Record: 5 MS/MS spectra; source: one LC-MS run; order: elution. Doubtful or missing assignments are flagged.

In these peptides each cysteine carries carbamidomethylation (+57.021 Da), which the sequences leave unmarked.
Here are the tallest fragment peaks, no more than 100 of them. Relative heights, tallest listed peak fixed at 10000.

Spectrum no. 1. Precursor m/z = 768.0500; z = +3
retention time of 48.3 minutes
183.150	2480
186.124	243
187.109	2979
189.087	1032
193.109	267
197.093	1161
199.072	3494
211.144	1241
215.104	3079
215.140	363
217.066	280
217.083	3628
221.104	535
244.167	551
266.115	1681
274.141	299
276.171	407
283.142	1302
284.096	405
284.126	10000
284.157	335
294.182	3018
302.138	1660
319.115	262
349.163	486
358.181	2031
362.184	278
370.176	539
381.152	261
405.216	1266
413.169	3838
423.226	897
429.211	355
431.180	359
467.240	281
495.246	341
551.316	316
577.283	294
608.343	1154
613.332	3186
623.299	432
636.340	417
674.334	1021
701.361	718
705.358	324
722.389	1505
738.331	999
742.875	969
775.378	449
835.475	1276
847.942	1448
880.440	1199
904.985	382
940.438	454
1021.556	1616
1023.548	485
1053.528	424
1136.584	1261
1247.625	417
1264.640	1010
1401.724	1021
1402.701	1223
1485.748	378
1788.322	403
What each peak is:
- y2+, 294.18
- y3+, 423.23
- y4+, 551.32
- y5+, 608.34
- y6+, 722.39
- y7+, 835.48
- y8+, 1021.56
- y9+, 1136.58
- y10+, 1264.64
- y11++, 701.36
- b2+, 215.10
- b3+, 302.14
- b4+, 431.18
- y2-H2O+, 276.17
- y3-H2O+, 405.22
- y6-NH3+, 705.36
- y10-NH3+, 1247.63
- b2-H2O+, 197.09
- b3-H2O+, 284.13
- b4-H2O+, 413.17
- b6-H2O+, 623.30
- a2+, 187.11
- a3+, 274.14
- LP-CO internal, 183.15
- GK internal, 186.12
- SE-CO internal, 189.09
- SE-H2O internal, 199.07
- LP internal, 211.14
- SE internal, 217.08
- PIM[Oxidation] internal, 358.18
- HQD internal, 381.15
- NGKE internal, 429.21
- PIM[Oxidation]HQD internal, 738.33
Matches:
1. [Formyl]-SVSELPIM[Oxidation]HQDWLNGKEFK - 85%

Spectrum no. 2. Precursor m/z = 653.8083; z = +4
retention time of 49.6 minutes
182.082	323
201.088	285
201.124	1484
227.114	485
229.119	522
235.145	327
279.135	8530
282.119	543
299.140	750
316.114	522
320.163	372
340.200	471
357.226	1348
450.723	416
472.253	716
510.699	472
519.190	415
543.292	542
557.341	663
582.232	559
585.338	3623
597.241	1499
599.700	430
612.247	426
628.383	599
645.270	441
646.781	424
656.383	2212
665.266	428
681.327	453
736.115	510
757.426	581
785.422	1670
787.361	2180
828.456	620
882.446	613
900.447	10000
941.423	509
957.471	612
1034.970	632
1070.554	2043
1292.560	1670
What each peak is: no ion series assigned
Matches: no reliable match

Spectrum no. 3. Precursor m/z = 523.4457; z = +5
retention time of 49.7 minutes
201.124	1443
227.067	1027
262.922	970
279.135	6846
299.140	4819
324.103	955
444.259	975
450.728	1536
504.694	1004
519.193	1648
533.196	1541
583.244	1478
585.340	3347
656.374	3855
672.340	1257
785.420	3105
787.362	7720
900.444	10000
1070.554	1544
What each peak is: no ion series assigned
Matches: unidentified

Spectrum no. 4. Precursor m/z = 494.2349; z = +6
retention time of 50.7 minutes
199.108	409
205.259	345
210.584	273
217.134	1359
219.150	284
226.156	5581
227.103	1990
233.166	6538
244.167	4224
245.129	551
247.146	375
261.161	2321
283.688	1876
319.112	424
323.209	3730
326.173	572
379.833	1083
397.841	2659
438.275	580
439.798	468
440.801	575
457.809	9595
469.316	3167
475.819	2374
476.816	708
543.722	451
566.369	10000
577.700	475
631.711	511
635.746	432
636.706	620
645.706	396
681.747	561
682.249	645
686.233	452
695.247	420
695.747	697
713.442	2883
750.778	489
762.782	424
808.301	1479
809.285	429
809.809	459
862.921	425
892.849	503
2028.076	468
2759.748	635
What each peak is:
- y2+, 244.17
- y4+, 469.32
- y5+, 566.37
- y5++, 283.69
- y6+, 713.44
- b10++, 645.71
- b11++, 695.25
- b13++, 808.30
- y2-H2O+, 226.16
- b10-H2O++, 636.71
- b11-H2O++, 686.23
- PPK internal, 323.21
- VPE internal, 326.17
- b11++ isotope, 695.75
Matches:
1. DCGCKPCICTVPEVSSVFIFPPKPK, carrying a calcium ion in place of two protons (+37.947 Da) at an undetermined site - 40%

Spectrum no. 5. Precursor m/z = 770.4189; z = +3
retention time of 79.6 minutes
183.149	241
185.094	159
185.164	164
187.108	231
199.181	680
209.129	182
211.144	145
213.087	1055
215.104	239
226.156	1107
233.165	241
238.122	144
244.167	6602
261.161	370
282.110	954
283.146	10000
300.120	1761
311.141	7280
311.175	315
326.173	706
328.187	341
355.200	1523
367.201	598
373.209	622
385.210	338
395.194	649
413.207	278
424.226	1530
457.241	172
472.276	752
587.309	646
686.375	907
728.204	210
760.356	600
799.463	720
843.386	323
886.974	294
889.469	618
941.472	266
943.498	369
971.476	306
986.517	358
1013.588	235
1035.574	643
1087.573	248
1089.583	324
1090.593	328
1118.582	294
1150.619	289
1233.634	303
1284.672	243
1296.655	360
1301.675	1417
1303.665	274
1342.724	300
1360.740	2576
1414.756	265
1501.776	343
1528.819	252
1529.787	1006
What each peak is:
- y2+, 244.17
- y3+, 373.21
- y3++, 187.11
- y4+, 472.28
- y5+, 587.31
- y6+, 686.38
- y7+, 799.46
- y9+, 1013.59
- y12+, 1360.74
- y16++, 886.97
- b2+, 311.14
- b3+, 424.23
- b11+, 1296.66
- y2-H2O+, 226.16
- y3-H2O+, 355.20
- y12-H2O+, 1342.72
- a2+, 283.15
- LP-CO internal, 183.15
- PD-CO internal, 185.09
- LP internal, 211.14
- PD internal, 213.09
- VD internal, 215.10
- FI-CO internal, 233.17
- FI internal, 261.16
- PDS-H2O internal, 282.11
- PDS internal, 300.12
- LPD internal, 326.17
- LVD internal, 328.19
- LPDS internal, 413.21
Matches:
1. YFILPDSLPLDTLLVDVEPK with a sodium ion in place of a proton (+21.982 Da) (unlocalised) - 90%

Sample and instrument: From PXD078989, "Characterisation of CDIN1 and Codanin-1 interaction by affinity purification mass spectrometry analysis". Organism of origin: Homo sapiens. The study asks which proteins interact with endogenous CDIN1, a protein mutated in congenital dyserythropoietic anaemia type I, in an erythroid cell line. It also characterises the CDIN1–Codanin-1 complex as an RNA nuclease. Affinity purification mass spectrometry used HUDEP-2 cells with endogenously 3xFLAG-tagged CDIN1, compared against untagged wild-type cells. Conditions of this sample: strain: HUDEP-2. Peptides were generated by digestion with trypsin. Instrument: Q Exactive (fragmentation by HCD).